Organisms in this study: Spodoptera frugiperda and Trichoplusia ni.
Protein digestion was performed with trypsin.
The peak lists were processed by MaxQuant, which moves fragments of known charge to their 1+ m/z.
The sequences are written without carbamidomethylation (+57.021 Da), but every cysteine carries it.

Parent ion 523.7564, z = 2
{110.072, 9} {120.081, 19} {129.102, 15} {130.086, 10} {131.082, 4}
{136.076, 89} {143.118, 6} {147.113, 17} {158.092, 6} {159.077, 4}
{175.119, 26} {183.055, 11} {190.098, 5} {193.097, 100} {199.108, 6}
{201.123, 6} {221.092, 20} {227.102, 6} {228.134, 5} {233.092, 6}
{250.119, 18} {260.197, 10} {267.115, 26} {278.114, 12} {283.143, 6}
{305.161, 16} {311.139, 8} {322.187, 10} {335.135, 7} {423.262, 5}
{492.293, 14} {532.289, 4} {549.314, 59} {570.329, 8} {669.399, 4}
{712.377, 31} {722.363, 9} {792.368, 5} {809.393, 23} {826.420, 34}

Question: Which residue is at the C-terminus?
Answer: R (arginine).

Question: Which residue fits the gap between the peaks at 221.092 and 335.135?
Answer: The gap equals 114.043 and corresponds to asparagine (N), which has a residue mass of 114.043.

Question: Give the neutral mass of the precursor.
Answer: (m/z − 1.00728) × 2 = 1045.498 Da.

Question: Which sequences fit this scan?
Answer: GYNYGGIFR
Reliability: 99%

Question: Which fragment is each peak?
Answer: 120.081 immonium F, 136.076 immonium Y, 158.092 y(1)-NH3, 175.119 y(1), 193.097 a(2), 221.092 b(2), 228.134 int GGI, 250.119 int YN-CO, 278.114 int YN, 305.161 y(2)-NH3, 322.187 y(2), 335.135 b(3), 492.293 y(4), 532.289 y(5)-NH3, 549.314 y(5), 712.377 y(6), 809.393 y(7)-NH3, 826.420 y(7)

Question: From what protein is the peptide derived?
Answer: Fatty acid synthase (SFRICE_016610, A0A2H1WN88, Spodoptera frugiperda), residues 1068 to 1076 (not unique: other genes encoding it, 1).

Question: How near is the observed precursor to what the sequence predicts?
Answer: Calculated m/z 523.7563 implies an error of +0.1 ppm.

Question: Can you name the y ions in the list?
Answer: y1, y2, y4, y5, y6 and y7.